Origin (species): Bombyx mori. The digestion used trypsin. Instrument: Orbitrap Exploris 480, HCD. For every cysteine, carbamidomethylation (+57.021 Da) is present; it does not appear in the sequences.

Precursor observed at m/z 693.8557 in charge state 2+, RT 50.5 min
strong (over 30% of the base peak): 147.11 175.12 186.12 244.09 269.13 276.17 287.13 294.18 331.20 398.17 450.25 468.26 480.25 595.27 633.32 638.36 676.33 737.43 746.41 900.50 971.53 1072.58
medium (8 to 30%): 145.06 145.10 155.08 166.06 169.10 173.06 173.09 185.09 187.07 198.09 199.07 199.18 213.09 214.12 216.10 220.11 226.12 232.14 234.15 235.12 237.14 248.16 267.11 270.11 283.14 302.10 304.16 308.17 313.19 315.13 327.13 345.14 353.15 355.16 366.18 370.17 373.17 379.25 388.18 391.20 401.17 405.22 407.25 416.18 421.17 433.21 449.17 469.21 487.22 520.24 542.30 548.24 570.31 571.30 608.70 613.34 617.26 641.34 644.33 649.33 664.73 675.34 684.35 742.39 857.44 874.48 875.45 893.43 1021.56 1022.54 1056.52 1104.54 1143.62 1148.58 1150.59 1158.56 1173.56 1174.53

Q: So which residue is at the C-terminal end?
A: K (lysine).

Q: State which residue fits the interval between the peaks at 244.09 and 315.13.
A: The separation is 71.04, consistent with alanine (A) at residue mass 71.04.

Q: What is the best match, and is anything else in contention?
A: AN(+0.98)GATAYVGIHPSK
ID confidence: 98%

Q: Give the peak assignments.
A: y3 = 331.20, y8 = 900.50, y6 = 638.36, y9 = 971.53, y1 = 147.11, b3 = 244.09, y10 = 1072.58, y7 = 737.43, b5-H2O = 398.17, y4 = 468.26, a4 = 287.13, y4-H2O = 450.25, int GIH = 308.17, b11-NH3^2+ = 520.24, b5 = 416.18, y2 = 234.15, a3 = 216.10, b2 = 187.07, b4 = 315.13, b6-H2O = 469.21, b11 = 1056.52, b6 = 487.22, int N(+0.98)GAT = 345.14, a5 = 388.18, y13-H2O^2+ = 649.33, int AYVG = 391.20, y11 = 1143.62, y3-H2O = 313.19

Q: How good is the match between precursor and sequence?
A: Computed m/z 693.8542, giving +2.1 ppm error.

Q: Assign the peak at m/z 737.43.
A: m/z 737.43 is assigned as y7, that is, the last 7 residues (VGIHPSK), charge 1+.

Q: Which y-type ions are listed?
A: y1, y2, y3, y4, y6, y7, y8, y9, y10 and y11.